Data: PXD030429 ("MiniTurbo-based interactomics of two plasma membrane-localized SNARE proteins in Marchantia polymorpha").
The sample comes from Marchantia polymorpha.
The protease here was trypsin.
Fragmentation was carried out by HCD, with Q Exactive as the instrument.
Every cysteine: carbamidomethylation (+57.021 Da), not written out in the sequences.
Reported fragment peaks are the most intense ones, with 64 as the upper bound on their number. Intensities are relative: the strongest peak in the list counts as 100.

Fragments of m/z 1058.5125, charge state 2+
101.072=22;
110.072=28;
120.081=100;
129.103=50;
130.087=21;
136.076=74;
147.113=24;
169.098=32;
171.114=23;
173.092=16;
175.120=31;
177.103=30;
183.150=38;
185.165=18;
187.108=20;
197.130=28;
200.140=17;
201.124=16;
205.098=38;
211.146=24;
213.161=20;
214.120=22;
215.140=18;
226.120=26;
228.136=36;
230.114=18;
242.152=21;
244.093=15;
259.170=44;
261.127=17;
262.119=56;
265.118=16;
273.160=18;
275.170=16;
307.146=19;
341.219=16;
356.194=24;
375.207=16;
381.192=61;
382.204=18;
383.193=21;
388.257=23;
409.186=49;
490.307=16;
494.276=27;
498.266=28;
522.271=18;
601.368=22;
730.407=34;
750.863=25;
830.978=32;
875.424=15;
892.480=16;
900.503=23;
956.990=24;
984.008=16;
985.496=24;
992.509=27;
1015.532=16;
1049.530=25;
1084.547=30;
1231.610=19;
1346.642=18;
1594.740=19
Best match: GFGFITFDSEDAVENVLQK (high, 99%)
Modifications: none
Elemental formula: C96H142N22O32
Precursor error: -2.6 ppm
Matched intensity: 42%
Bonds covered: 13 of 18
Protein match: RRM domain-containing protein (AXG93_3617s1200, A0A176WDB5)
Species: Marchantia polymorpha
Observed mass: 2115.010 Da
Residues the ladder does not order: G1-F2, T6-F7, S9-E10, A12-V13, N15-V16
Annotated peaks: 101.072 [immonium Q], 120.081 [immonium F], 129.103 [y1-18], 130.087 [y1-17], 147.113 [y1], 177.103 [a2], 205.098 [b2], 262.119 [b3], 275.170 [y2], 341.219 [internal-VLQ], 381.192 [a4], 388.257 [y3], 409.186 [b4], 494.276 [a5], 522.271 [b5], 601.368 [y5], 730.407 [y6], 900.503 [y8], 1015.532 [y9], 1049.530 [precursor-18^2], 1231.610 [y11], 1346.642 [y12], 1594.740 [y14]